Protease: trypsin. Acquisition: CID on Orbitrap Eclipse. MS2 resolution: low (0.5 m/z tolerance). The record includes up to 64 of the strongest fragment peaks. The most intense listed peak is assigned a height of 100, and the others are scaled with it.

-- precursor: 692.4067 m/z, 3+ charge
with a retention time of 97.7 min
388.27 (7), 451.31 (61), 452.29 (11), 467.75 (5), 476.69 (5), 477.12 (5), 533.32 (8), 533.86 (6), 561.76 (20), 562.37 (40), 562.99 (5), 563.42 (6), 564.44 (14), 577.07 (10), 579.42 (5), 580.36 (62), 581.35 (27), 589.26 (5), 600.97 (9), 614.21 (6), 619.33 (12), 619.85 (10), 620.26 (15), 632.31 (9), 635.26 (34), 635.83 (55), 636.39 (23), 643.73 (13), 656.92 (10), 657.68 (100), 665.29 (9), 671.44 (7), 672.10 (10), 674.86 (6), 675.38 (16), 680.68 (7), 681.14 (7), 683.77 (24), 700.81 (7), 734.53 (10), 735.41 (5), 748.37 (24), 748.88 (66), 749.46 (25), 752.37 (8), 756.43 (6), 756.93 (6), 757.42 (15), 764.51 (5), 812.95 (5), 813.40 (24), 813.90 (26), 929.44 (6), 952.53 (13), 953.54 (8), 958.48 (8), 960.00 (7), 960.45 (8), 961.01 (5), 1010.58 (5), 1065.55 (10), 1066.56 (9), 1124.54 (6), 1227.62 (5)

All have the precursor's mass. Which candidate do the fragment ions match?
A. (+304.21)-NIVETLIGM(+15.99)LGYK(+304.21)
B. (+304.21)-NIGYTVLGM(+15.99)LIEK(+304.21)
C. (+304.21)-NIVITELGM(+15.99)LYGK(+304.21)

It's B: (+304.21)-NIGYTVLGM(+15.99)LIEK(+304.21).

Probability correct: 0.99
Fragment matches:
y1 +K(+304.21): 451.31
y2 +E: 580.36
y6: 1010.58
b3 +(+304.21)-NIG: 589.26
b4 +Y: 752.37
b6 +TV: 952.53
b7 +L: 1065.55
b7(2+): 533.32
b8(2+) +G: 561.76
b9(2+) +M(+15.99): 635.83
b11(2+) +LI: 748.88
b12(2+) +E: 813.40
y3-18: 675.38
b6-18(2+): 467.75
y1 13C: 452.29
y2 13C: 581.35